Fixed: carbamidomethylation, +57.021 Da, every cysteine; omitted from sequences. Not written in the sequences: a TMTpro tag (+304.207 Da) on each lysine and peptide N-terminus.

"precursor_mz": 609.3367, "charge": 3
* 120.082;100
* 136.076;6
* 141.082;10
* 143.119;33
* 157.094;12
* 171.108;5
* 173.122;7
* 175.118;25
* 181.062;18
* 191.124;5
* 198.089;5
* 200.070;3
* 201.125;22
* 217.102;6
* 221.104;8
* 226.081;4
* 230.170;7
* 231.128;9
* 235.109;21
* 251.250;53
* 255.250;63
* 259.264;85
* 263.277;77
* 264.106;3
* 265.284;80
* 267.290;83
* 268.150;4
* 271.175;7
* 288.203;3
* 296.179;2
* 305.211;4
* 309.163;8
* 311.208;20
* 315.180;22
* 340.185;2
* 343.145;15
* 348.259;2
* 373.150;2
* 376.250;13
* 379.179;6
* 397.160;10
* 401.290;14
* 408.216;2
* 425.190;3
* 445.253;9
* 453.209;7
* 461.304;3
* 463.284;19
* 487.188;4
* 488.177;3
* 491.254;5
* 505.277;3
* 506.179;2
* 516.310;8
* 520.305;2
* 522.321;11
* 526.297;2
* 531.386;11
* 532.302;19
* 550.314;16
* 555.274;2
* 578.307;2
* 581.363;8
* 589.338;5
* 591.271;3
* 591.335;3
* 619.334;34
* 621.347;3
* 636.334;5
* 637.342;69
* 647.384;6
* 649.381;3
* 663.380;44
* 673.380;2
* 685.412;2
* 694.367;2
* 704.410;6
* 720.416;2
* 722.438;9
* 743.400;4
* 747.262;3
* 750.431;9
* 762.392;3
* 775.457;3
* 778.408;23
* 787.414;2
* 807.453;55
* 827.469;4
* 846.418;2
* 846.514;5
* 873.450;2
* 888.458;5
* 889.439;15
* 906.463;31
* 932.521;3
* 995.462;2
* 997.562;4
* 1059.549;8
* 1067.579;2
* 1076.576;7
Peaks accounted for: Imm-F at 120.082 | y1 at 175.118 | y2-NH3 at 271.175 | y2 at 288.203 | intact tag at 305.211 | a1 at 348.259 | b1 at 376.250 | y3 at 401.290 | b2 at 463.284 | y4 at 516.310 | a3 at 522.321 | b3-H2O at 532.302 | b3 at 550.314 | b4-H2O at 619.334 | b4 at 637.342 | y5 at 663.380 | a5 at 722.438 | b5 at 750.431 | y6 at 778.408 | b6 at 807.453 | y7-H2O at 888.458 | y7-NH3 at 889.439 | y7 at 906.463 | y9-NH3 at 1059.549 | y9 at 1076.576
Putative IDs:
1. ASSSLGLQDFDLLR (99%)
Molecular formula: C74[13C]7H133N19[15N]2O26 | Calculated monoisotopic mass: 1824.9906 Da | Cleavages seen: 13 of 13 | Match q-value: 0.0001 | Precursor neutral mass: 1824.988 Da | Residues whose order the peaks leave open: none

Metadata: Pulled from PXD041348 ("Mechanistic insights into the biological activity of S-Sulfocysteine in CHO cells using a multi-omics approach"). The sample derives from Cricetulus griseus. The sample: run type: fraction series; strain: CHO-K1 GS; material: cells; extract: tryptic peptides, high pH reversed-phase fraction; fraction: fraction 3. Protein cleavage by trypsin. The data come from timsTOF Pro.